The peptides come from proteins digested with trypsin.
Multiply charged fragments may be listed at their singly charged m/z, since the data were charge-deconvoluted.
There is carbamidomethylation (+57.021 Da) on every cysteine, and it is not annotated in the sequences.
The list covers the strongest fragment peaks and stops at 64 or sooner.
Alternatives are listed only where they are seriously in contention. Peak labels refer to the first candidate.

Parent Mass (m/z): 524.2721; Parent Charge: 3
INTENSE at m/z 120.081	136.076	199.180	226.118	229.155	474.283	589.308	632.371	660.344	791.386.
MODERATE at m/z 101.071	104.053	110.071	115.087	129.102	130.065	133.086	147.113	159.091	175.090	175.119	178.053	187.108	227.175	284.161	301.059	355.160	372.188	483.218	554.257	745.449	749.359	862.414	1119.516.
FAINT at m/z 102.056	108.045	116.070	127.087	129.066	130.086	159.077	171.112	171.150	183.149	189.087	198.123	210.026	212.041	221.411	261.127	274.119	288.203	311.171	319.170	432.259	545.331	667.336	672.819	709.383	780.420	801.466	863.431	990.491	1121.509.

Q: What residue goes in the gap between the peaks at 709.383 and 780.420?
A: Taking the difference yields 71.037, in agreement with alanine (A), residue mass 71.037.

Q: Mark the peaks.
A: Imm-Q 101.071, Imm-E 102.056, Imm-M 104.053, Imm-W 159.091, y_1 175.119, PQ-CO internal 198.123, a_2 199.180, PQ internal 226.118, b_2 227.175, AMA internal 274.119, y_2 288.203, PQE internal 355.160, y_3 474.283, PQEQ internal 483.218, PQEQA internal 554.257, y_4 589.308, y_5 660.344, y_11 2+ 672.819, b_6 709.383, b_7 780.420, y_6 791.386, y_7 862.414, y_8 990.491, y_9 1119.516

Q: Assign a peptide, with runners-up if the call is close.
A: ILPQEQAMADWLR (prob. 99%)

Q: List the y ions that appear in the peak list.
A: y1, y2, y3, y4, y5, y6, y7, y8, y9 and y11.

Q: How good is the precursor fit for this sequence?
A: With a calculated m/z of 524.2731, the error comes to -1.8 ppm.

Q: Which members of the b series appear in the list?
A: b2, b6 and b7.